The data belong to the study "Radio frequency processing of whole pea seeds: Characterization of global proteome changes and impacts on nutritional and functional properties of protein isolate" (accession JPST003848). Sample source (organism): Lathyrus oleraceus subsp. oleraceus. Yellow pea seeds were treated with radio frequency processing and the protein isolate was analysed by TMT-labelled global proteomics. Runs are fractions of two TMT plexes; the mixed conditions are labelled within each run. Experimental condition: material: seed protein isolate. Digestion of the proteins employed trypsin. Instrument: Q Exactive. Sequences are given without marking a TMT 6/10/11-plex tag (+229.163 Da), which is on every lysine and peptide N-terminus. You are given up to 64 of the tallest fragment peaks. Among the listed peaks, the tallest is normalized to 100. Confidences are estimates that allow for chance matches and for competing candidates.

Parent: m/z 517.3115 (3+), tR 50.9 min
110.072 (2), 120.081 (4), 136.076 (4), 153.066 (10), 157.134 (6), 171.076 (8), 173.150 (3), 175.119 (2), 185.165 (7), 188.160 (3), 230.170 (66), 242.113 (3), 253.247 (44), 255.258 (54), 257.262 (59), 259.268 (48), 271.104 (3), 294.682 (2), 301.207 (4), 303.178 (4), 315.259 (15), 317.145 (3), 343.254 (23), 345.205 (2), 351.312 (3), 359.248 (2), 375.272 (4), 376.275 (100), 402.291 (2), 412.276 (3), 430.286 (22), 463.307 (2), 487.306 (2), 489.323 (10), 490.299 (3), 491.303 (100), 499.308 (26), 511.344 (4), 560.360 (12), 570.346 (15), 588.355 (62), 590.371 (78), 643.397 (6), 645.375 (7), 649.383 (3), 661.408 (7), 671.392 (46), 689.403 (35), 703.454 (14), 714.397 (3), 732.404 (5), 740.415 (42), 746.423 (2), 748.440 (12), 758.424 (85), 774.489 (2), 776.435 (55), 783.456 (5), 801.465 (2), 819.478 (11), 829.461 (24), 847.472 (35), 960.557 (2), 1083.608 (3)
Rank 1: ISSATSAIVDK (0.99)
Modifications: only the fixed ones | Error: -0.1 ppm | Share of listed intensity explained: 70% | Protein match: Low-temperature-induced 65 kDa protein (KIW84_012911, A0A9D5BIT4) | Protein positions: 826-836 | Organism: Pisum sativum | Precursor neutral mass: 1548.913 Da
Annotated peaks:
y1	376.275
y2	491.303
y3	590.371
y4	703.454
y5	774.489
y8+++	345.205
b1	343.254
b2	430.286
b4	588.355
b5	689.403
b6	776.435
b7	847.472
b8	960.557
y1-NH3	359.248
b2-H2O	412.276
b3-H2O	499.308
b4-H2O	570.346
b5-H2O	671.392
b6-H2O	758.424
b7-H2O	829.461
a1	315.259
a2	402.291
a3	489.323
a4	560.360
a5	661.408
a6	748.440
a7	819.478
whole tag	230.170